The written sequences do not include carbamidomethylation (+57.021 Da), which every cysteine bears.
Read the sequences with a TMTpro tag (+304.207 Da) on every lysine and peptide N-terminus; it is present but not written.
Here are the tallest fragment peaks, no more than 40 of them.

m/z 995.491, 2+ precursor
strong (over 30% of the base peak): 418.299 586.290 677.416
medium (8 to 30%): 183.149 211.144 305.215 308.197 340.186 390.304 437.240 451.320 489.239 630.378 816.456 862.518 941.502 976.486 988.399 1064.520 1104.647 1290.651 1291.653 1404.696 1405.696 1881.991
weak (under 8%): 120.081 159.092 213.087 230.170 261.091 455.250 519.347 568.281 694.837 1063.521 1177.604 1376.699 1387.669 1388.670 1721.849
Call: IPDWCSLNNPPLEM
Estimated confidence: confident
Runners-up: -
Modifications: only the fixed ones
Monoisotopic mass: 1988.9661 Da
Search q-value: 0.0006
From protein: Actin-related protein 10 (Actr10, Q9QZB7)
Observed mass: 1988.967 Da
Order taken from the database: P2-D3, L7-N8, P11-M14
Peak annotations:
489.239	y4
586.290	y5 +P
418.299	b1 +I
630.378	b3 +PD
816.456	b4 +W
976.486	b5 +C
1063.521	b6 +S
1290.651	b8 +LN
1404.696	b9 +N
261.091	y2-H2O
568.281	y5-H2O
1387.669	b9-NH3
390.304	a1
1376.699	a9
183.149	int. PL-CO
211.144	int. PL
213.087	int. PD
308.197	int. PPL
340.186	int. PLE
437.240	int. PPLE
159.092	immonium W
305.215	intact tag
1388.670	b9-NH3 iso1
1405.696	b9 iso1

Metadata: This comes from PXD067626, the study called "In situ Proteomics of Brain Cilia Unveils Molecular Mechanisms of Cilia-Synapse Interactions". organism=Mus musculus. Sample conditions: extract: streptavidin-enriched biotinylated proteins; fraction: fraction 6. The protease used was trypsin. Fragmentation mode: HCD.